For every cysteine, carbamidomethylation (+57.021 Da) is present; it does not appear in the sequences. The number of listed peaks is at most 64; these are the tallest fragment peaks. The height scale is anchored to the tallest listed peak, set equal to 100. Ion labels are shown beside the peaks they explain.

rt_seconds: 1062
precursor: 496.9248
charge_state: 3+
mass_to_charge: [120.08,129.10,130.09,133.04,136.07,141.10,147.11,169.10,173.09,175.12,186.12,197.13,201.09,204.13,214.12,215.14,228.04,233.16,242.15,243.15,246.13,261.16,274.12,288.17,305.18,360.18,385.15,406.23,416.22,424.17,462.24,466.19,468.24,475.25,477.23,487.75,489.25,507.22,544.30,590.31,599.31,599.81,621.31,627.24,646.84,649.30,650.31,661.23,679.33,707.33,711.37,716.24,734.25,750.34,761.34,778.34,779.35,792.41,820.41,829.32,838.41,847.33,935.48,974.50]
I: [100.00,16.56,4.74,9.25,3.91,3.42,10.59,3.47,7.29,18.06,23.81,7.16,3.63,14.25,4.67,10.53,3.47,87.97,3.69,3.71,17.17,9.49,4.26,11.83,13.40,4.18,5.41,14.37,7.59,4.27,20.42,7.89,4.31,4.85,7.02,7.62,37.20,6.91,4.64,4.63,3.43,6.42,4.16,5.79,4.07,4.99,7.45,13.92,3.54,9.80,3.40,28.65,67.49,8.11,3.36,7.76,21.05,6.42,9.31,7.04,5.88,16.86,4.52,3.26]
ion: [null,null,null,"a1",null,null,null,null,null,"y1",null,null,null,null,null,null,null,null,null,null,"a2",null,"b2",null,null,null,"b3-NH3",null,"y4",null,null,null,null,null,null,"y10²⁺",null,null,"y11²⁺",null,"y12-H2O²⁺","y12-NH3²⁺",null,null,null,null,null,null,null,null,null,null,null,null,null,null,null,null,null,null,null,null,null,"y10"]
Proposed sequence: CLQIAGTSNKPGSR, high
Mods: only the fixed ones
Calculated mass: 1487.7515 Da
Share of listed intensity explained: 11%
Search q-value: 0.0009
Protein match: N-terminal methionine N(alpha)-acetyltransferase NatC (natc-2, O16486)
Position in protein: 34-47
Organism: Caenorhabditis elegans
Measured neutral mass: 1487.753 Da
Residues whose order the peaks leave open: C1-L2, A5-K10, P11-S13

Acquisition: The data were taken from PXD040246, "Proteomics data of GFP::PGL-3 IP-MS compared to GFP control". The biological source of the sample is Caenorhabditis elegans. Recorded for this sample: material: embryos; treatment: heat stress (26 °C); extract: GFP-Trap immunoprecipitation. Digestion protease: trypsin. The instrument was Orbitrap Exploris 480, and the fragmentation method was HCD.